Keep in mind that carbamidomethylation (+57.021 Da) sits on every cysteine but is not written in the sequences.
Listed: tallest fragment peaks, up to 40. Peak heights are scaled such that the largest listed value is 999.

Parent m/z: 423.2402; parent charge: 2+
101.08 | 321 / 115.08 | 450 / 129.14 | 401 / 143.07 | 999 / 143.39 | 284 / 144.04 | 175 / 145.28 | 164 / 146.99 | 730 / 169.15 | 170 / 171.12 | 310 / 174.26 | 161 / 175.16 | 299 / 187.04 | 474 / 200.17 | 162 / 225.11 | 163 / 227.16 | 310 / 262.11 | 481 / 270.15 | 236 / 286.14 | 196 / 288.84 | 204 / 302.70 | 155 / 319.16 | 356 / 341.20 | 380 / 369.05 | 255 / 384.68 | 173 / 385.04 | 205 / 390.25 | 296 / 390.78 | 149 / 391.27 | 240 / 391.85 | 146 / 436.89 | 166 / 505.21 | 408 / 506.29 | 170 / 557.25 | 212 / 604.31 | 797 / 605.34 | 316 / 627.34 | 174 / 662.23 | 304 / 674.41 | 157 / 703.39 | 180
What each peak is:
146.99 y1 +K
319.16 y3 +TA
390.25 y4 +A
505.21 y5 +D
604.31 y6 +V
302.70 y6^2+
703.39 y7 +V
143.07 b2 +AA
341.20 b4 +VV
129.14 y1-18
200.17 y2-18
115.08 a2
506.29 y5 M+1
605.34 y6 M+1
Leading candidate: AAVVDATAK
Est. probability: 99%
Mods: none; Matched intensity: 49%; Cleavages seen: 6 of 8; Source protein: Pherophorin domain-containing protein (CHLRE_07g330750v5, A0A2K3DJV6); Protein's organism: Chlamydomonas reinhardtii; Order not fixed by the main ion series: T7-A8

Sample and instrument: Sampled organism(s): Chlamydomonas reinhardtii. Recorded for this sample: material: cells; genotype: expressing Venus-3xFLAG-tagged chloroplast protein; treatment: anti-FLAG affinity purification; medium: TP medium, air bubbling, 150 umol photons m-2 s-1 light; extract: FLAG pull-down eluate, in-gel tryptic digest. Proteolytic enzyme: trypsin. Analysis was carried out on Orbitrap Fusion Lumos. MS2 resolution: low (0.5 m/z tolerance).